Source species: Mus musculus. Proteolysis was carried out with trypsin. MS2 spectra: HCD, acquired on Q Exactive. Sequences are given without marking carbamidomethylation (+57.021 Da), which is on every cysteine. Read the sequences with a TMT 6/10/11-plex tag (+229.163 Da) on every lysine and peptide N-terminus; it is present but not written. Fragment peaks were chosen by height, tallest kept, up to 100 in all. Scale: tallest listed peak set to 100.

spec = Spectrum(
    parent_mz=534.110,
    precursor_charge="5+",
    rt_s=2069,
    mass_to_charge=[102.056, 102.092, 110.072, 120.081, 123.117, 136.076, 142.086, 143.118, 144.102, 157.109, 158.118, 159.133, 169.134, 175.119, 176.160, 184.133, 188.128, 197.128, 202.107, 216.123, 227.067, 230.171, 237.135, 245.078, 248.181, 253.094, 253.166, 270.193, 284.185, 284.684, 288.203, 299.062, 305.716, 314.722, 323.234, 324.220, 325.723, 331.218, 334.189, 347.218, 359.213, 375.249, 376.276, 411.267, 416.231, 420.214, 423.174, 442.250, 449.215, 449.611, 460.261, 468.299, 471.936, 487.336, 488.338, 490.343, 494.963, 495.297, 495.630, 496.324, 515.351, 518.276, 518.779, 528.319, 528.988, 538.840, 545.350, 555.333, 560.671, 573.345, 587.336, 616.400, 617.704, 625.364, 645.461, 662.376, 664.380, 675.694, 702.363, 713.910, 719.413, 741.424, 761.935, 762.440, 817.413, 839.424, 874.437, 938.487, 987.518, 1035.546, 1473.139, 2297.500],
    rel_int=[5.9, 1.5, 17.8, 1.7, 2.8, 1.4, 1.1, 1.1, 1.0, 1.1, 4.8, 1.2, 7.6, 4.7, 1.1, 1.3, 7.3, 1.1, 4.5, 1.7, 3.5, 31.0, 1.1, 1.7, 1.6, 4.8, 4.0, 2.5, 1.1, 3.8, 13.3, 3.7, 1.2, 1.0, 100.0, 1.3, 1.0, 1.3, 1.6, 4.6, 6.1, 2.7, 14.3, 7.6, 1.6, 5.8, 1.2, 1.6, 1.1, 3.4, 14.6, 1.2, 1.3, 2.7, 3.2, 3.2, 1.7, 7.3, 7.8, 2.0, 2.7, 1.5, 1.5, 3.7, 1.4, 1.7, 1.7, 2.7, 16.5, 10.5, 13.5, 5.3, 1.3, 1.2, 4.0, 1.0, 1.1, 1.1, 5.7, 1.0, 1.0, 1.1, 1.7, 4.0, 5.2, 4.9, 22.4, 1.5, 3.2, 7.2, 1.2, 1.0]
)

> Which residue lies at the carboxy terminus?
Lysine (K).

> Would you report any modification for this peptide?
No modification to report.

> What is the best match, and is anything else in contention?
ETLEDGLPVHDGKGDIRK (prob. 99%)

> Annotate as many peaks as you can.
376.28 [y1], 645.46 [y3], 323.23 [y3++], 616.40 [y7++], 411.27 [y7+++], 449.61 [y8+++], 495.30 [y9+++], 528.32 [y10+++], 560.67 [y11+++], 359.21 [b1], 460.26 [b2], 573.35 [b3], 817.41 [b5], 874.44 [b6], 987.52 [b7], 515.35 [y2-NH3], 314.72 [y3-NH3++], 442.25 [b2-H2O], 555.33 [b3-H2O], 331.22 [a1], 545.35 [a3], 169.13 [internal-PV-CO], 197.13 [internal-PV], 227.07 [internal-ED-H2O], 237.14 [internal-VH], 245.08 [internal-ED], 253.09 [internal-HD], 270.19 [internal-IR], 334.19 [internal-PVH], 449.22 [internal-PVHD], 587.34 [internal-DGKG], 102.06 [immonium E], 110.07 [immonium H], 230.17 [tag ion], 495.63 [y9+++ 13C]

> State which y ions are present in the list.
y1, y3, y7, y8, y9, y10 and y11.

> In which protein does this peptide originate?
Heme oxygenase 2 (Hmox2, O70252), residues 246 to 263.

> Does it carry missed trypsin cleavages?
n = 2; after K13 and R17.